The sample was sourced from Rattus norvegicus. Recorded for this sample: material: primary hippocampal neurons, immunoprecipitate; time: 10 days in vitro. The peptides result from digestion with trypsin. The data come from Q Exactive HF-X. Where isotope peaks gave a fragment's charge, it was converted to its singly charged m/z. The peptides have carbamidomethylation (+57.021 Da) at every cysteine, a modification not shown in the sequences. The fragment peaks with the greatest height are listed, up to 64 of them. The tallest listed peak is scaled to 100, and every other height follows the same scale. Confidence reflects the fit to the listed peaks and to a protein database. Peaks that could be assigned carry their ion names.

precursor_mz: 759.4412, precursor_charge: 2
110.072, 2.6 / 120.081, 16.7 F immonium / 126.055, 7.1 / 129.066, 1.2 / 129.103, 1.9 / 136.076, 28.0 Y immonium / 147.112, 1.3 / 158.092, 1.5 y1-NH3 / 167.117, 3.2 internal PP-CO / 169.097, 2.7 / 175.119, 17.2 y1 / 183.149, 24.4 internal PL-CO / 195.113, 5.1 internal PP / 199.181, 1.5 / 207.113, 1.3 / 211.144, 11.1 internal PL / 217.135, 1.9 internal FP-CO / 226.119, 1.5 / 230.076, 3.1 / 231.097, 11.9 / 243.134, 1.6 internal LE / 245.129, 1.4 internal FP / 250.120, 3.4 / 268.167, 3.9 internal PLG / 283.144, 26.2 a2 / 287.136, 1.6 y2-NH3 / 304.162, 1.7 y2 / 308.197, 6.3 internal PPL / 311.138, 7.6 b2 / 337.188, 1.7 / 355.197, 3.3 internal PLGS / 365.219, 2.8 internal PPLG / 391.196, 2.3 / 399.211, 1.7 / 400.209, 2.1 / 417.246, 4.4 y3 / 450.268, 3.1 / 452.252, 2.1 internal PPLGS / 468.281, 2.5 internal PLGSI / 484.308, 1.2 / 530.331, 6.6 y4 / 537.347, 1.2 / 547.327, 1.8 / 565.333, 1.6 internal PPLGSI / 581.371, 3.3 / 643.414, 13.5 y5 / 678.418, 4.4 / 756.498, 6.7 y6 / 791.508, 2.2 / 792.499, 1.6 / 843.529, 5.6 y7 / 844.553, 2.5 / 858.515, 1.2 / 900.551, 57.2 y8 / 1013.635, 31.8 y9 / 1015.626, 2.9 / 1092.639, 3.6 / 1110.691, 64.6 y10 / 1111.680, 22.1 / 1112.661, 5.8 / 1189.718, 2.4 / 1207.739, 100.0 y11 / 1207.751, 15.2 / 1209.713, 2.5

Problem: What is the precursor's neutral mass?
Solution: 1516.868 Da, calculated as (m/z − 1.00728) × 2.

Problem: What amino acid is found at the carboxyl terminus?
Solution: The residue is arginine (R).

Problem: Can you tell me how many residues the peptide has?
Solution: Residue count: 13.

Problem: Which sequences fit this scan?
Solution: YFPPLGSILILER
Reliability: 0.99

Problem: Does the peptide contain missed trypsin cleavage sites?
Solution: Zero.